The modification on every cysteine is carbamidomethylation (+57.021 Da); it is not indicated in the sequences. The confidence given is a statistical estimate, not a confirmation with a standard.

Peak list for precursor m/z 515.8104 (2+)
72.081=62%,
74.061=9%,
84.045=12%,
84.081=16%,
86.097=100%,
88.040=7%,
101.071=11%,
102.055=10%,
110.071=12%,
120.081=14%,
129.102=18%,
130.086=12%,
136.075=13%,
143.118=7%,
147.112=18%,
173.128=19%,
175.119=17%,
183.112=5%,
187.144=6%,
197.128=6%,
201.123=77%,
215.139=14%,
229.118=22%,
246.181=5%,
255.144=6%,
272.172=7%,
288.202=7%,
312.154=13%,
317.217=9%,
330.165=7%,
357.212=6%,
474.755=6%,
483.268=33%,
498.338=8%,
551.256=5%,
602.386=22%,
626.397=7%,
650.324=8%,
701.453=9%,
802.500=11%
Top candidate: DLTVATIAVK (confidence 99%)
Modified residues: none | Elemental formula: C46H83N11O15 | Share of listed intensity explained: 69% | Backbone bonds with an ion: 6 of 9 | Neutral mass: 1029.606 Da | Residues whose order the peaks leave open: D1-L2, A5-I7
Fragment ions: {"86.097": "imm. L/I", "201.123": "a2", "72.081": "imm. V", "602.386": "y6", "229.118": "b2", "147.112": "y1", "129.102": "y1-H2O", "84.081": "imm. K-NH3", "215.139": "int(LT)", "312.154": "b3-H2O", "130.086": "y1-NH3", "802.500": "y8", "317.217": "y3", "701.453": "y7", "74.061": "imm. T", "88.040": "a1", "330.165": "b3", "357.212": "int(ATIA)", "197.128": "int(LT-H2O)", "187.144": "int(LT-CO)", "246.181": "y2"}

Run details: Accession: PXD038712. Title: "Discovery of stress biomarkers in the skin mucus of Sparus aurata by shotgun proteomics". Sample species: Sparus aurata. The sample: material: skin mucus; treatment: hypoxia. Protease for the digest: trypsin. Mass spectrometer used: Q Exactive.